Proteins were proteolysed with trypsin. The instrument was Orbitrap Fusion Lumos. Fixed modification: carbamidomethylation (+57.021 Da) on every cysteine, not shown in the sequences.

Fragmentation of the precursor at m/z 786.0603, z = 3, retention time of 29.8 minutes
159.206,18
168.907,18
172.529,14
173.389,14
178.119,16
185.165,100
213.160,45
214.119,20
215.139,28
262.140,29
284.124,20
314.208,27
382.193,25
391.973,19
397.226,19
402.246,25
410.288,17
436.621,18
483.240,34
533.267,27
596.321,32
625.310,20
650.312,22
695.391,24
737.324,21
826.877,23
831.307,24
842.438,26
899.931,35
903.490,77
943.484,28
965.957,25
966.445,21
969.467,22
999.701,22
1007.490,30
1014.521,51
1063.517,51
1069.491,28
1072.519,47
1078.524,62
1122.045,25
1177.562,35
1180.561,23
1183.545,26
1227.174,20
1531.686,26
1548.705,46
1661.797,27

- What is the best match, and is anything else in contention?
  IVTLMHINQENCGTLVRDDK (prob. 99%)

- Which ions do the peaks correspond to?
  262.14 y2, 533.27 y4, 903.49 y8, 1063.52 y9, 1177.56 y10, 1548.71 y13, 1661.80 y14, 899.93 y15(2+), 1072.52 y18(2+), 1122.05 y19(2+), 213.16 b2, 314.21 b3, 695.39 b6, 1531.69 y13-NH3, 185.17 a2, 215.14 internal TL, 382.19 internal LMH, 483.24 internal TLMH
Likely co-fragmented peptide: VM[+15.9949]IHQPSGGAQGVATDM[+15.9949]EINLR, charge 3, m/z 786.05; its peaks: 402.25 y3, 625.31 b5, 1007.49 y8, 1078.52 y9